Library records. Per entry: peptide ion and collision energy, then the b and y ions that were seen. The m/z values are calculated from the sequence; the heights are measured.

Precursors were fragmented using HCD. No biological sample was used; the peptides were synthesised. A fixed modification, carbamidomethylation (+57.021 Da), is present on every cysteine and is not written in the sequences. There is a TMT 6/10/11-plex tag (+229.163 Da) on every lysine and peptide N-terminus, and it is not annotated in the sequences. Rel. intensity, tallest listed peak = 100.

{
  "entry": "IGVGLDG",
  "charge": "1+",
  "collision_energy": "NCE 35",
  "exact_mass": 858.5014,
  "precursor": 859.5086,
  "peak_mz": [784.477, 669.450, 556.366, 517.262, 499.344, 400.276, 361.172, 343.254, 304.150, 191.066],
  "abundance": [93, 35, 50, 3, 76, 64, 2, 100, 1, 2],
  "ion": ["b6", "b5", "b4", "y6", "b3", "b2", "y4", "b1", "y3", "y2"]
}

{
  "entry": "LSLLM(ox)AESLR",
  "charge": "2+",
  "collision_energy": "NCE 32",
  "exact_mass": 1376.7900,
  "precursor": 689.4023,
  "peak_mz": [1035.550, 656.454, 543.370, 430.286, 375.235, 343.254, 175.119],
  "abundance": [33, 67, 33, 33, 67, 100, 100],
  "ion": ["y9", "b4", "b3", "b2", "y3", "b1", "y1"]
}

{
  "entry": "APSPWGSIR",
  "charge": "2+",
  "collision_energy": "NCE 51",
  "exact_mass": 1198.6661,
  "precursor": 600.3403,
  "peak_mz": [899.473, 825.446, 802.421, 715.389, 618.336, 485.292, 432.257, 398.260, 375.235, 301.207, 288.203, 175.119],
  "abundance": [8, 2, 4, 13, 8, 90, 13, 10, 5, 74, 10, 100],
  "ion": ["y8", "b6", "y7", "y6", "y5", "b3", "y4", "b2", "y3", "b1", "y2", "y1"]
}

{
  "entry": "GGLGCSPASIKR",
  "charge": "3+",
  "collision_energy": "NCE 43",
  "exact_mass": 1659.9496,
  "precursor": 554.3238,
  "peak_mz": [1204.667, 1016.503, 987.615, 929.471, 900.583, 803.530, 761.381, 743.926, 732.493, 687.890, 674.349, 659.379, 602.837, 532.377, 514.319, 494.311, 457.297, 450.795, 366.750, 344.213, 287.192, 175.119],
  "abundance": [5, 7, 5, 5, 20, 4, 33, 13, 8, 4, 28, 5, 8, 5, 47, 5, 39, 17, 8, 43, 13, 100],
  "ion": ["y9", "b9", "y7", "b8", "y6", "y5", "b6", "b11^2+", "y4", "y11^2+", "b5", "y10^2+", "y9^2+", "y2", "b4", "y7^2+", "b3", "y6^2+", "y4^2+", "b2", "b1", "y1"]
}

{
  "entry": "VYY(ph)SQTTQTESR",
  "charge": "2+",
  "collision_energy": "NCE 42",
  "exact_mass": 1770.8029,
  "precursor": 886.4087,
  "peak_mz": [1597.698, 1443.579, 1051.470, 1037.486, 950.422, 822.395, 735.332, 721.348, 620.300, 492.302, 492.241, 391.194, 329.239, 262.151, 175.119],
  "abundance": [4, 6, 2, 14, 21, 23, 22, 17, 13, 52, 11, 13, 100, 87, 46],
  "ion": ["b11", "y11", "b6", "y9", "b5", "y7", "b3", "y6", "y5", "b2", "y4", "y3", "b1", "y2", "y1"]
}

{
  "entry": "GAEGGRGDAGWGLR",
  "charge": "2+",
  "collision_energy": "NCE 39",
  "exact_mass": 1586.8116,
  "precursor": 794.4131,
  "peak_mz": [1301.635, 1300.623, 1243.602, 1101.555, 1057.522, 1000.501, 929.464, 831.411, 814.437, 774.389, 757.415, 707.357, 659.362, 651.321, 650.815, 622.305, 601.314, 588.325, 551.281, 544.293, 531.304, 529.265, 500.754, 487.271, 465.236, 358.229, 345.224, 288.203, 287.192, 175.119],
  "abundance": [1, 3, 2, 2, 2, 1, 35, 11, 3, 4, 7, 13, 100, 8, 13, 5, 5, 7, 25, 7, 4, 4, 1, 22, 17, 15, 6, 4, 12, 62],
  "ion": ["y13", "b12", "b11", "y11", "b10", "b9", "b8", "y8", "b7", "y7", "b6", "b13^2+", "y6", "y13^2+", "b12^2+", "b11^2+", "b5", "y5", "y11^2+", "b4", "y4", "b10^2+", "b9^2+", "b3", "b8^2+", "b2", "y3", "y2", "b1", "y1"]
}

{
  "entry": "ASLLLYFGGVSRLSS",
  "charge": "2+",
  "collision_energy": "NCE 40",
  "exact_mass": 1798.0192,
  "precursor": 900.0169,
  "peak_mz": [1498.826, 1411.794, 1298.710, 1185.626, 1151.666, 1094.645, 1072.542, 1037.623, 909.479, 890.555, 847.496, 803.980, 762.410, 747.438, 727.492, 705.389, 648.367, 614.407, 549.299, 501.323, 462.267, 388.239, 306.166, 301.207, 193.082],
  "abundance": [7, 7, 13, 19, 10, 6, 22, 6, 19, 35, 6, 3, 17, 9, 83, 5, 2, 100, 6, 94, 5, 88, 2, 59, 4],
  "ion": ["y14", "y13", "y12", "y11", "b9", "b8", "y10", "b7", "y9", "b6", "b14^2+", "b13^2+", "y8", "b12^2+", "b5", "y7", "y6", "b4", "y5", "b3", "y4", "b2", "y3", "b1", "y2"]
}

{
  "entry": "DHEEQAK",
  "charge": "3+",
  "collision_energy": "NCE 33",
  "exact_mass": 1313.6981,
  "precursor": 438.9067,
  "peak_mz": [740.341, 704.414, 611.299, 575.371, 482.256, 447.313, 434.704, 376.276, 370.674, 345.197, 306.153, 241.632],
  "abundance": [26, 15, 21, 40, 79, 100, 45, 83, 81, 25, 74, 37],
  "ion": ["b4", "y4", "b3", "y3", "b2", "y2", "b5^2+", "y1", "b4^2+", "b1", "b3^2+", "b2^2+"]
}

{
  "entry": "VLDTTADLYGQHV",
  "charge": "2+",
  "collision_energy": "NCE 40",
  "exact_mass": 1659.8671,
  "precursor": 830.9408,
  "peak_mz": [1406.736, 1278.678, 1221.656, 1058.593, 945.509, 830.482, 759.445, 716.373, 658.397, 603.289, 557.350, 502.246, 442.323, 440.225, 383.204, 329.239, 255.145],
  "abundance": [1, 5, 5, 22, 100, 12, 18, 2, 21, 4, 66, 1, 23, 10, 2, 52, 93],
  "ion": ["b11", "b10", "b9", "b8", "b7", "b6", "b5", "y6", "b4", "y5", "b3", "y9^2+", "b2", "y4", "y3", "b1", "y2"]
}

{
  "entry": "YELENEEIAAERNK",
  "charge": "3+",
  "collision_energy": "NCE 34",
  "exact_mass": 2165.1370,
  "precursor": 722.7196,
  "peak_mz": [1249.615, 1159.663, 1136.531, 1030.621, 917.537, 895.942, 887.463, 878.446, 846.500, 838.920, 822.941, 775.462, 766.399, 764.403, 701.878, 646.420, 644.857, 635.360, 580.335, 522.276, 515.814, 490.319, 459.272, 423.753, 393.234, 388.235, 376.276, 323.714],
  "abundance": [6, 5, 40, 8, 19, 4, 23, 32, 11, 6, 33, 5, 26, 58, 39, 9, 8, 47, 43, 89, 100, 61, 17, 15, 66, 7, 50, 84],
  "ion": ["b8", "y8", "b7", "y7", "y6", "b13^2+", "y13^2+", "b5", "y5", "b12^2+", "y12^2+", "y4", "y11^2+", "b4", "y10^2+", "y3", "y9^2+", "b3", "y8^2+", "b2", "y7^2+", "y2", "y6^2+", "y5^2+", "b1", "y4^2+", "y1", "y3^2+"]
}

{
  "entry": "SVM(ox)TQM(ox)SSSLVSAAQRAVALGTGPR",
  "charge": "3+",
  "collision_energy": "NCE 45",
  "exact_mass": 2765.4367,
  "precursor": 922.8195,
  "peak_mz": [1219.633, 1140.598, 914.505, 870.989, 841.489, 827.473, 792.412, 783.957, 770.452, 727.415, 677.881, 671.383, 664.354, 634.365, 600.346, 598.847, 563.306, 499.299, 487.262, 430.241, 416.271, 329.193, 317.202, 272.172, 175.119],
  "abundance": [9, 5, 21, 36, 46, 24, 11, 11, 22, 9, 10, 36, 13, 18, 44, 5, 17, 45, 23, 6, 66, 26, 100, 13, 53],
  "ion": ["b22^2+", "b20^2+", "y19^2+", "y18^2+", "y9", "y17^2+", "b5", "y16^2+", "y8", "y15^2+", "y14^2+", "y7", "b4", "y13^2+", "y6", "y12^2+", "b3", "y10^2+", "y5", "y4", "b2", "y3", "b1", "y2", "y1"]
}

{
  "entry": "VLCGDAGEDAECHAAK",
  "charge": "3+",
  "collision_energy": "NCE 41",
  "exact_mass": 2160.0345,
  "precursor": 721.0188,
  "peak_mz": [1506.640, 1346.610, 1217.567, 1146.530, 1130.546, 1031.503, 1015.519, 944.482, 902.460, 845.439, 815.440, 774.402, 659.375, 655.409, 602.353, 565.777, 518.350, 508.263, 447.313, 442.323, 408.223, 376.276, 329.239, 328.208],
  "abundance": [1, 5, 6, 19, 3, 7, 2, 3, 15, 23, 9, 59, 8, 25, 18, 2, 100, 2, 92, 32, 5, 52, 47, 18],
  "ion": ["b12", "b11", "b10", "b9", "y8", "b8", "y7", "y6", "b7", "b6", "y5", "b5", "b4", "y4", "b3", "y8^2+", "y3", "y7^2+", "y2", "b2", "y5^2+", "y1", "b1", "y4^2+"]
}

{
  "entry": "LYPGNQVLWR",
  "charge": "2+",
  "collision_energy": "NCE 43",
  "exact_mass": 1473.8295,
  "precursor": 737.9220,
  "peak_mz": [1132.590, 1001.562, 969.526, 902.493, 872.474, 815.452, 774.435, 701.409, 660.392, 603.370, 573.351, 506.318, 485.267, 474.282, 361.198, 343.254, 175.119],
  "abundance": [19, 7, 43, 23, 8, 3, 19, 5, 17, 1, 7, 80, 2, 11, 13, 100, 51],
  "ion": ["y9", "b7", "y8", "b6", "y7", "y6", "b5", "y5", "b4", "b3", "y4", "b2", "y8^2+", "y3", "y2", "b1", "y1"]
}

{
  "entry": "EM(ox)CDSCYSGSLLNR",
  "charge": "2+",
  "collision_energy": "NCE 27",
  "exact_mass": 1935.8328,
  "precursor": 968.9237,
  "peak_mz": [1156.542, 781.306, 359.213, 175.119],
  "abundance": [100, 100, 75, 50],
  "ion": ["y10", "b4", "b1", "y1"]
}